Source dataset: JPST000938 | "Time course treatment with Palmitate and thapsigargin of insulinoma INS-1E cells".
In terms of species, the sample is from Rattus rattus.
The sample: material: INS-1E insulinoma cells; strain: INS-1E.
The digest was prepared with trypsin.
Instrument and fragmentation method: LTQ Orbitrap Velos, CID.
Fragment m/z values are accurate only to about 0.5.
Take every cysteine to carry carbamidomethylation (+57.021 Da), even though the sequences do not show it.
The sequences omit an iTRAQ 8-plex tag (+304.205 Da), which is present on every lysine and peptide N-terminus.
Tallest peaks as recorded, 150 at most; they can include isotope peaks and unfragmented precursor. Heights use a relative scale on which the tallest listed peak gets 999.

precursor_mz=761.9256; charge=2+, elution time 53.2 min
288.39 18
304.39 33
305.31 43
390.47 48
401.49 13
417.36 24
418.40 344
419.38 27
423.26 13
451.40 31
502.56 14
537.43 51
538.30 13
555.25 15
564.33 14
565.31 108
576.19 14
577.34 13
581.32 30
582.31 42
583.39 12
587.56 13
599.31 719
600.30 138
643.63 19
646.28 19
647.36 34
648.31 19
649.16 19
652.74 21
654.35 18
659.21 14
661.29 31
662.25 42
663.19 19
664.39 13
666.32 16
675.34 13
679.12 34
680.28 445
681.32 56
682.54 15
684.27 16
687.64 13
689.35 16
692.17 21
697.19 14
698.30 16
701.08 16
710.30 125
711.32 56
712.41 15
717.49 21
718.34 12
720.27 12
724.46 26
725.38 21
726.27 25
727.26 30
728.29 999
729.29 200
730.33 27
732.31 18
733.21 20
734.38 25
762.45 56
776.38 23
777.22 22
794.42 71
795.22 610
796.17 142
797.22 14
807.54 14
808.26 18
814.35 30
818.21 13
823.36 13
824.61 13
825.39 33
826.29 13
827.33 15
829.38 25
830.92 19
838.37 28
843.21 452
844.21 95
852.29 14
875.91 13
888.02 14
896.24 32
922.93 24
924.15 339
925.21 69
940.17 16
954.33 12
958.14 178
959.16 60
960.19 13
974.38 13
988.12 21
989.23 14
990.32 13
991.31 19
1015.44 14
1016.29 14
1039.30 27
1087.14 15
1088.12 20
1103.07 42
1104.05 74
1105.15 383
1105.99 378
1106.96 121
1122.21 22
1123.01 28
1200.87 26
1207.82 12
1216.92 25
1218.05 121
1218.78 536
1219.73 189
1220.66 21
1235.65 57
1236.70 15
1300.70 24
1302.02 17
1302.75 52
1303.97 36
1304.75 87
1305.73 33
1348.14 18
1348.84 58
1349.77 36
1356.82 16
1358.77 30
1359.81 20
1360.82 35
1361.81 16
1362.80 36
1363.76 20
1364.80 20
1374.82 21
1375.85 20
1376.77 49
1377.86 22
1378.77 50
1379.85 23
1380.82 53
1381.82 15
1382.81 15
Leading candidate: LFDDEPTIIR (confidence 0.99)
Elemental formula: C62[13C]7H111N16[15N]O21; Precursor error: +1.4 ppm; Matched intensity: 58%; Cleavages seen: 6 of 9; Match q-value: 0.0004; From protein: UMP-CMP kinase 2, mitochondrial (Cmpk2, D3ZC63); Neutral mass: 1521.837 Da
Ion assignments:
m/z 418.40: b1
m/z 419.38: b1+i
m/z 565.31: b2
m/z 581.32: y5-H2O
m/z 582.31: y5-NH3
m/z 583.39: y5-NH3+i
m/z 599.31: y5
m/z 600.30: y5+i
m/z 662.25: b3-H2O
m/z 663.19: b3-H2O+i
m/z 680.28: b3
m/z 681.32: b3+i
m/z 710.30: y6-H2O
m/z 728.29: y6
m/z 729.29: y6+i
m/z 795.22: b4
m/z 796.17: b4+i
m/z 825.39: y7-H2O
m/z 826.29: y7-H2O+i
m/z 843.21: y7
m/z 844.21: y7+i
m/z 924.15: b5
m/z 925.21: b5+i
m/z 958.14: y8
m/z 959.16: y8+i
m/z 1105.15: y9
m/z 1235.65: b8
m/z 1236.70: b8+i